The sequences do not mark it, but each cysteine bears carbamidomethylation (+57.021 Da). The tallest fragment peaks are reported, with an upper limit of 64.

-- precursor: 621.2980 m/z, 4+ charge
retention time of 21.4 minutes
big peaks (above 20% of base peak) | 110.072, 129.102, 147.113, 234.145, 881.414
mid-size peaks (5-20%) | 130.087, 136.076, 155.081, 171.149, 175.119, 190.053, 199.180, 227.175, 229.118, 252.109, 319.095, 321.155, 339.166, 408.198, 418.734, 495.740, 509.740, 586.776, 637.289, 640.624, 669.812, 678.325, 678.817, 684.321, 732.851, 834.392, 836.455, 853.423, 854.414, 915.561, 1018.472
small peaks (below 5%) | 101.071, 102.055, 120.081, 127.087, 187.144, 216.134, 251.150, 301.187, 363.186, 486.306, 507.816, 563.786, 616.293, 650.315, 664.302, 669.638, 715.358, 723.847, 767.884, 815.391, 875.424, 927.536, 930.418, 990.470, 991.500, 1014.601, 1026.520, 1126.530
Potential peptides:
* RTSYEPFHPGPSPVDHDSLESK (firm)
Elemental formula: C109H160N30O37
Precursor mass error: +2.7 ppm
Share of listed intensity explained: 70%
Organism: Homo sapiens
Fragment matches: 147.11 -> y1, 234.15 -> y2, 363.19 -> y3, 678.33 -> y6, 815.39 -> y7, 408.20 -> y7++, 930.42 -> y8, 1126.53 -> y10, 684.32 -> y13++, 732.85 -> y14++, 637.29 -> b5, 881.41 -> b7, 1018.47 -> b8, 509.74 -> b8++, 586.78 -> b10++, 678.82 -> b12++, 834.39 -> b15++, 640.62 -> b17+++, 669.64 -> b18+++, 129.10 -> y1-H2O, 130.09 -> y1-NH3, 216.13 -> y2-H2O, 723.85 -> y14-H2O++, 669.81 -> b12-H2O++, 767.88 -> b14-H2O++, 853.42 -> a7, 990.47 -> a8, 127.09 -> internal-PG-CO, 155.08 -> internal-PG, 339.17 -> internal-PGPS, 102.06 -> imm(E), 110.07 -> imm(H), 120.08 -> imm(F), 136.08 -> imm(Y)

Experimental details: Source species: Homo sapiens. Sample details: strain: 5-8F nasopharyngeal carcinoma cell line; material: cell lysate; health: nasopharyngeal carcinoma; extract: anti-EphA2 co-immunoprecipitate, SDS-PAGE in-gel tryptic digest. Protease for the digest: trypsin. Fragmentation: HCD; instrument: Q Exactive.